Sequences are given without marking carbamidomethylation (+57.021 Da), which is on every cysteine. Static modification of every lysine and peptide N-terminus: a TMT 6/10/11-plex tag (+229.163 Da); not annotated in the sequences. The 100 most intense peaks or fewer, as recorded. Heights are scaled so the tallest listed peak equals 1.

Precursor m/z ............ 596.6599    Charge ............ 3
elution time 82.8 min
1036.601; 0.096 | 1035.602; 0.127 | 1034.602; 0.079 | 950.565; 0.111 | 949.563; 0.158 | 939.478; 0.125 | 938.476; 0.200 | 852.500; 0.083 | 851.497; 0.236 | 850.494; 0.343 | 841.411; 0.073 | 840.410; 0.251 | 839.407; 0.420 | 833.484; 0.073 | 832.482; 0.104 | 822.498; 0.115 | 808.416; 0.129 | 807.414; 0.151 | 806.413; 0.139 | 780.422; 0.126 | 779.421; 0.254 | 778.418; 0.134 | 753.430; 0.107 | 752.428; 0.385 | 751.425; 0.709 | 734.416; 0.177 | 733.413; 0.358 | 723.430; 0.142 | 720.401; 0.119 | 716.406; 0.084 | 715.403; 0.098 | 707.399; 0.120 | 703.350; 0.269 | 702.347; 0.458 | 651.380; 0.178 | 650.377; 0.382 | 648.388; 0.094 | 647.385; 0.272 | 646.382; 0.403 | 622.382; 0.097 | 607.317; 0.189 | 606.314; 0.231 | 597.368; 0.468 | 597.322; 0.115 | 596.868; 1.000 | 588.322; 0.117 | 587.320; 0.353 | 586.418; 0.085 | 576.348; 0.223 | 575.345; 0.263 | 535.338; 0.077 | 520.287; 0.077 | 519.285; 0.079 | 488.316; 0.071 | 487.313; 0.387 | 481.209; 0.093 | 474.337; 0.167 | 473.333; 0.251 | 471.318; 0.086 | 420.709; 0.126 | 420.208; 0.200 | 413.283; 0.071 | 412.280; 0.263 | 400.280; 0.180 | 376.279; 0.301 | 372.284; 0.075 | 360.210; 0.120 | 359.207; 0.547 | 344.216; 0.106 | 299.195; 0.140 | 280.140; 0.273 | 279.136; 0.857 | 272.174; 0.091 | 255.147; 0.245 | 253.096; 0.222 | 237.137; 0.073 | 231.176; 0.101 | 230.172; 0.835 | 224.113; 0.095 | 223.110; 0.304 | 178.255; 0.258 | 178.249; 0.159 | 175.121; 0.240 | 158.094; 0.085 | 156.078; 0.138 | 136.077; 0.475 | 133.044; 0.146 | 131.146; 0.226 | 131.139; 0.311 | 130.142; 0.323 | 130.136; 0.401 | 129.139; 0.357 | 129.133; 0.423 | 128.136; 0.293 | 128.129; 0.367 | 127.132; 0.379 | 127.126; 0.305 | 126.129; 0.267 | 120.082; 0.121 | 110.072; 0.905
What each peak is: 110.07 (imm. H) | 126.13 (reporter) | 127.13 (reporter) | 127.13 (reporter) | 128.13 (reporter) | 128.14 (reporter) | 129.13 (reporter) | 129.14 (reporter) | 130.14 (reporter) | 130.14 (reporter) | 131.14 (reporter) | 131.15 (reporter) | 136.08 (imm. Y) | 158.09 (y1-NH3) | 175.12 (y1) | 230.17 (whole tag) | 231.18 (whole tag+i) | 237.14 (int. VH) | 253.10 (int. HD) | 255.15 (y2-NH3) | 272.17 (y2) | 359.21 (y3) | 360.21 (y3+i) | 372.28 (a2) | 400.28 (b2) | 420.21 (y7^2) | 420.71 (y7^2+i) | 481.21 (int. HDLD) | 487.31 (b3) | 488.32 (b3+i) | 587.32 (y5) | 588.32 (y5+i) | 622.38 (a4) | 650.38 (b4) | 651.38 (b4+i) | 702.35 (y6) | 703.35 (y6+i) | 723.43 (a5) | 733.41 (b5-H2O) | 734.42 (b5-H2O+i) | 751.43 (b5) | 752.43 (b5+i) | 753.43 (b5+2i) | 822.50 (a6) | 832.48 (b6-H2O) | 833.48 (b6-H2O+i) | 839.41 (y7) | 840.41 (y7+i) | 841.41 (y7+2i) | 850.49 (b6) | 851.50 (b6+i) | 852.50 (b6+2i) | 938.48 (y8) | 939.48 (y8+i) | 949.56 (b7) | 950.57 (b7+i)
Interpretation: GLSYTVVHDLDSPR
Assignment confidence: near certain
Competing matches: nothing close
Calculated mass: 1786.9417 Da
Backbone bonds with an ion: 11 of 13
Source protein: ATP-dependent endonuclease of the OLD family-like protein (Dhaf_4449, B8FVQ2)
Protein positions: 436-449
Species: Desulfitobacterium hafniense
Specificity: one end was not made by the enzyme
Order not fixed by the main ion series: G1-L2, L10-D11

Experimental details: Species: Desulfitobacterium hafniense DCB-2. The sample: strain: DCB-2; material: cells; extract: OFF-Gel peptide fraction; fraction: 05. Digested with trypsin. These are HCD spectra acquired on Orbitrap Fusion Lumos.